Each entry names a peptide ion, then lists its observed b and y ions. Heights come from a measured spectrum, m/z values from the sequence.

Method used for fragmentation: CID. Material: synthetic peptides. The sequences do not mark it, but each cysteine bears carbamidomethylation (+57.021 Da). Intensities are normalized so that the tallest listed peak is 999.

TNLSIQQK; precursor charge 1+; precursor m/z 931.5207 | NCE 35
275.1714 (I=69) (y2)
329.1819 (I=218) (b3)
403.2299 (I=551) (y3)
416.2140 (I=195) (b4)
516.3140 (I=562) (y4)
529.2980 (I=299) (b5)
603.3461 (I=999) (y5)
657.3566 (I=459) (b6)
716.4301 (I=987) (y6)
785.4152 (I=689) (b7)
830.4730 (I=161) (y7)

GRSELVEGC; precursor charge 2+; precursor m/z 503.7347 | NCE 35
179.0485 (I=220) (y1)
214.1299 (I=10) (b2)
236.0699 (I=350) (y2)
365.1125 (I=480) (y3)
386.2034 (I=10) (b7(2+))
414.7141 (I=20) (b8(2+))
430.2045 (I=50) (b4)
464.1810 (I=150) (y4)
475.2240 (I=10) (y8(2+))
543.2885 (I=190) (b5)
577.2650 (I=30) (y5)
642.3569 (I=999) (b6)
771.3995 (I=629) (b7)
793.3397 (I=20) (y7)
828.4210 (I=230) (b8)

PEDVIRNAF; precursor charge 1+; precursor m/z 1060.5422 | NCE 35
342.1296 (I=40) (b3)
441.1980 (I=50) (b4)
507.2674 (I=20) (y4)
554.2820 (I=50) (b5)
620.3515 (I=40) (y5)
710.3832 (I=140) (b6)
719.4199 (I=999) (y6)
824.4261 (I=120) (b7)
834.4468 (I=539) (y7)
895.4632 (I=130) (b8)
963.4894 (I=10) (y8)

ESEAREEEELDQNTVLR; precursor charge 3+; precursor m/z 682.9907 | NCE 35
288.2030 (I=403) (y2)
301.6847 (I=30) (y5(2+))
346.1245 (I=30) (b3)
351.6563 (I=30) (b6(2+))
365.7140 (I=45) (y6(2+))
387.2714 (I=209) (y3)
416.1776 (I=60) (b7(2+))
417.1616 (I=15) (b4)
423.2274 (I=179) (y7(2+))
479.7694 (I=283) (y8(2+))
480.6989 (I=60) (b8(2+))
488.3191 (I=432) (y4)
544.2908 (I=89) (y9(2+))
545.2202 (I=298) (b9(2+))
573.2627 (I=45) (b5)
601.7622 (I=432) (b10(2+))
602.3621 (I=999) (y5)
608.8120 (I=119) (y10(2+))
659.2757 (I=552) (b11(2+))
673.3333 (I=581) (y11(2+))
702.3053 (I=45) (b6)
723.3050 (I=328) (b12(2+))
730.4206 (I=403) (y6)
737.8546 (I=30) (y12(2+))
780.3264 (I=149) (b13(2+))
815.9052 (I=75) (y13(2+))
831.3479 (I=403) (b7)
845.4476 (I=865) (y7)
851.4238 (I=119) (y14(2+))
880.3845 (I=268) (b15(2+))
915.9451 (I=75) (y15(2+))
936.9265 (I=328) (b16(2+))
958.5316 (I=164) (y8)
959.4611 (I=89) (y16(2+))
960.3905 (I=179) (b8)
1087.5742 (I=45) (y9)
1089.4331 (I=164) (b9)
1202.5172 (I=134) (b10)
1317.5441 (I=45) (b11)

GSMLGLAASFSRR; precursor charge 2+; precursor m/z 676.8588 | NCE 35
276.1013 (I=175) (b3)
331.2201 (I=75) (y2)
362.1985 (I=75) (y6(2+))
389.1853 (I=150) (b4)
397.7170 (I=150) (y7(2+))
418.2521 (I=225) (y3)
446.2068 (I=275) (b5)
454.2591 (I=275) (y8(2+))
482.7698 (I=475) (y9(2+))
539.3118 (I=624) (y10(2+))
559.2908 (I=175) (b6)
565.3205 (I=175) (y4)
604.8320 (I=375) (y11(2+))
630.3279 (I=250) (b7)
648.3481 (I=674) (y12(2+))
652.3525 (I=599) (y5)
701.3651 (I=125) (b8)
723.3896 (I=325) (y6)
788.3971 (I=125) (b9)
794.4268 (I=524) (y7)
907.5108 (I=150) (y8)
935.4655 (I=50) (b10)
964.5323 (I=350) (y9)
1022.4976 (I=25) (b11)
1077.6163 (I=100) (y10)
1178.5986 (I=999) (b12)
1208.6569 (I=50) (y11)

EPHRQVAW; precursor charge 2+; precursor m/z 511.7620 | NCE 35
205.0972 (I=30) (y1)
276.1343 (I=40) (y2)
398.7143 (I=170) (y6(2+))
409.7170 (I=20) (b7(2+))
447.2407 (I=80) (y7(2+))
503.2613 (I=999) (y4)
747.3896 (I=20) (b6)
818.4268 (I=10) (b7)

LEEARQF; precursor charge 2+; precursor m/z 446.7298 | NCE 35
166.0863 (I=40) (y1)
243.1339 (I=519) (b2)
261.1452 (I=20) (y4(2+))
294.1448 (I=20) (y2)
364.1903 (I=100) (b6(2+))
372.1765 (I=90) (b3)
390.1878 (I=30) (y6(2+))
521.2831 (I=160) (y4)
599.3148 (I=40) (b5)
650.3256 (I=999) (y5)
727.3734 (I=90) (b6)
779.3682 (I=50) (y6)

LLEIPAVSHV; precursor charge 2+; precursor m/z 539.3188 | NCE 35
227.1754 (I=250) (b2)
305.1714 (I=30) (y6(2+))
342.1772 (I=40) (y3)
356.2180 (I=310) (b3)
426.2347 (I=20) (y8(2+))
441.2456 (I=170) (y4)
469.3021 (I=480) (b4)
480.7793 (I=40) (b9(2+))
482.7767 (I=20) (y9(2+))
512.2827 (I=10) (y5)
609.3355 (I=999) (y6)
722.4196 (I=180) (y7)
736.4603 (I=30) (b7)
851.4622 (I=559) (y8)
964.5462 (I=10) (y9)

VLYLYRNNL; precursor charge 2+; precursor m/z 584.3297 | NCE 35
213.1598 (I=290) (b2)
246.1448 (I=20) (y2)
360.1878 (I=70) (y3)
376.2231 (I=460) (b3)
396.7218 (I=20) (y6(2+))
404.7394 (I=40) (b6(2+))
461.7609 (I=250) (b7(2+))
478.2534 (I=589) (y7(2+))
489.3072 (I=280) (b4)
516.2889 (I=300) (y4)
518.7823 (I=699) (b8(2+))
534.7955 (I=100) (y8(2+))
652.3705 (I=130) (b5)
679.3522 (I=939) (y5)
792.4363 (I=500) (y6)
808.4716 (I=170) (b6)
922.5145 (I=70) (b7)
955.4996 (I=999) (y7)
1036.5575 (I=40) (b8)
1068.5836 (I=20) (y8)

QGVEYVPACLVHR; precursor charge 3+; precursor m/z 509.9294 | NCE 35
156.5926 (I=10) (y2(2+))
175.1190 (I=30) (y1)
186.0873 (I=20) (b2)
262.6688 (I=20) (y4(2+))
285.1557 (I=50) (b3)
312.1779 (I=50) (y2)
342.6841 (I=170) (y5(2+))
378.2027 (I=60) (y6(2+))
411.2463 (I=100) (y3)
414.1983 (I=10) (b4)
426.7291 (I=659) (y7(2+))
476.2633 (I=809) (y8(2+))
524.3303 (I=60) (y4)
557.7949 (I=999) (y9(2+))
577.2617 (I=20) (b5)
622.3162 (I=579) (y10(2+))
671.8505 (I=200) (y11(2+))
676.3301 (I=280) (b6)
677.3347 (I=190) (b12(2+))
684.3610 (I=50) (y5)
700.3612 (I=60) (y12(2+))
755.3981 (I=60) (y6)
844.4199 (I=10) (b8)
852.4509 (I=110) (y7)

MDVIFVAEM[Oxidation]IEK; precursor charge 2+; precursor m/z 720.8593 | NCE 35
247.0747 (I=120) (b2)
276.1554 (I=70) (y2)
346.1431 (I=350) (b3)
389.2395 (I=70) (y3)
459.2272 (I=240) (b4)
491.7493 (I=20) (y8(2+))
536.2748 (I=190) (y4)
548.2914 (I=20) (y9(2+))
597.8256 (I=30) (y10(2+))
606.2956 (I=270) (b5)
655.3391 (I=10) (y11(2+))
665.3174 (I=420) (y5)
705.3640 (I=400) (b6)
736.3546 (I=689) (y6)
776.4011 (I=180) (b7)
835.4230 (I=589) (y7)
905.4437 (I=90) (b8)
982.4914 (I=999) (y8)
1052.4791 (I=90) (b9)
1095.5754 (I=240) (y9)
1165.5632 (I=160) (b10)
1194.6439 (I=70) (y10)
1294.6058 (I=260) (b11)
1309.6708 (I=10) (y11)

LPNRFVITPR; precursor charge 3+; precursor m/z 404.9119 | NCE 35
175.1190 (I=60) (y1)
187.1133 (I=30) (y3(2+))
211.1441 (I=30) (b2)
241.1477 (I=20) (b4(2+))
243.6554 (I=60) (y4(2+))
272.1717 (I=80) (y2)
293.1896 (I=20) (y5(2+))
314.6819 (I=40) (b5(2+))
364.2161 (I=320) (b6(2+))
366.7238 (I=10) (y6(2+))
373.2194 (I=230) (y3)
420.7581 (I=60) (b7(2+))
444.7743 (I=10) (y7(2+))
471.2820 (I=30) (b8(2+))
481.2881 (I=20) (b4)
486.3035 (I=430) (y4)
501.7958 (I=280) (y8(2+))
519.8083 (I=10) (b9(2+))
550.3222 (I=999) (y9(2+))
585.3719 (I=30) (y5)
628.3566 (I=20) (b5)
727.4250 (I=60) (b6)